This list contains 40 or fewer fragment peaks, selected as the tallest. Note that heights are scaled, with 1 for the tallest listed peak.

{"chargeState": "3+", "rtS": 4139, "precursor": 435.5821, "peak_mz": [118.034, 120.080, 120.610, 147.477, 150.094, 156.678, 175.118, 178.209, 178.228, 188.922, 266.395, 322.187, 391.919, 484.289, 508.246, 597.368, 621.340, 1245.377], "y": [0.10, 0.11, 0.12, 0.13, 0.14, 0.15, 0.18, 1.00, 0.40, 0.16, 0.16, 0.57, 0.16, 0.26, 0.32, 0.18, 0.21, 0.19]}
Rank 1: K(gg)LQLSLADFR
Estimated probability: 99%
PTMs: a diglycine remnant of ubiquitin on K1
Chemical formula: C58H97N17O17
Theoretical neutral mass: 1303.7248 Da
Matched intensity: 40%
Bond coverage: 6 of 9
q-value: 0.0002
Organism: Homo sapiens
Order not fixed by the main ion series: K1-Q3, A7-D8
What each peak is:
175.118 y1
322.187 y2
508.246 y4
621.340 y5
484.289 b3
597.368 b4
120.080 Imm-F

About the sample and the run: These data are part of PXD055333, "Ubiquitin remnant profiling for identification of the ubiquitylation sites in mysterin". The material is from Homo sapiens. Conditions of this sample: strain: HEK293T; material: cells; genotype: mysterin ATPase mutant (K2426A/K2775A) overexpression; extract: K-ε-GG ubiquitin remnant peptide enrichment. Digestion of the proteins employed trypsin. Instrument used: Orbitrap Fusion Lumos. Fragmentation used: HCD.